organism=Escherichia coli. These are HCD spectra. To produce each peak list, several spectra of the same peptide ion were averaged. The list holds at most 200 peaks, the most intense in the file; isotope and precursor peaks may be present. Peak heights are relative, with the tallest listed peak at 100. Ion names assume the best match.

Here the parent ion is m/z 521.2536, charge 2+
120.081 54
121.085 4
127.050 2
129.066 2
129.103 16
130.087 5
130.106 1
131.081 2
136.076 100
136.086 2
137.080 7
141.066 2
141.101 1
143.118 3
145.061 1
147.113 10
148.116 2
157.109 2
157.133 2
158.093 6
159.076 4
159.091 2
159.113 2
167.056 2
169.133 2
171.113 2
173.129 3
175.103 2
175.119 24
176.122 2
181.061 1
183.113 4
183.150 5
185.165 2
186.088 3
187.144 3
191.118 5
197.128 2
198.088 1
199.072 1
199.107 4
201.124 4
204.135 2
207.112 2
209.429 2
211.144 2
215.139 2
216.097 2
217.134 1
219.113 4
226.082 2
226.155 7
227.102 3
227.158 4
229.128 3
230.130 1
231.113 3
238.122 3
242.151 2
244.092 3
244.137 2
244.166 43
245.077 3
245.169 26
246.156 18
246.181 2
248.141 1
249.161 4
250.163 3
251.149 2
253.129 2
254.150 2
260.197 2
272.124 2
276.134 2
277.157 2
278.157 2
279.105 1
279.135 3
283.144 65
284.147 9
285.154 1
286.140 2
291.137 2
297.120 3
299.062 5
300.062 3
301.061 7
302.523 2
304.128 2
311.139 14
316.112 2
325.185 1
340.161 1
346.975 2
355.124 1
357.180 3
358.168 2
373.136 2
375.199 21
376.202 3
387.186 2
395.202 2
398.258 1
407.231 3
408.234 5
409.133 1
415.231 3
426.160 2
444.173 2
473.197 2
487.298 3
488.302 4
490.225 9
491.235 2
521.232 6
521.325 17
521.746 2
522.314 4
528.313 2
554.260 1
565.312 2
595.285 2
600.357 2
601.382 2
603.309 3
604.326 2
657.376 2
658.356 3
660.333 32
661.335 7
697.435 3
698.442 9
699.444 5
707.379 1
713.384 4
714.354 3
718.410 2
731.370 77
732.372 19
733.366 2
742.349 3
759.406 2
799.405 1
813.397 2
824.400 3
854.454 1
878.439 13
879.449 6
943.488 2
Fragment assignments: 120.081 = Imm-F, 121.085 = Imm-F M+1, 129.066 = int. AG, 136.076 = Imm-Y, 137.080 = Imm-Y M+1, 143.118 = int. GI-28, 157.109 = y1-18, 158.093 = y1-17, 171.113 = int. GI, 175.119 = y1, 176.122 = y1 M+1, 191.118 = int. FA-28, 219.113 = int. FA, 229.128 = y2-17, 242.151 = int. AGI, 245.077 = int. DE, 246.156 = y2, 276.134 = int. FAG, 283.144 = a2, 284.147 = a2 M+1, 285.154 = a2 M+2, 286.140 = int. GID, 311.139 = b2, 316.112 = int. DEA, 357.180 = int. AGID, 375.199 = y3, 376.202 = y3 M+1, 473.197 = y4-17, 490.225 = y4, 491.235 = y4 M+1, 603.309 = y5, 660.333 = y6, 661.335 = y6 M+1, 731.370 = y7, 732.372 = y7 M+1, 733.366 = y7 M+2, 878.439 = y8, 879.449 = y8 M+1
Interpretation: YFAGIDEAR
ID confidence: 0.99
Other candidates: none close
PTMs: none; Intensity explained: 58%; Cleavages seen: 8 of 8; Source protein: 3-hydroxyacyl-[acyl-carrier-protein] dehydratase FabZ (fabZ, P0A6Q6); Protein positions: 92-100; Order not fixed by the main ion series: none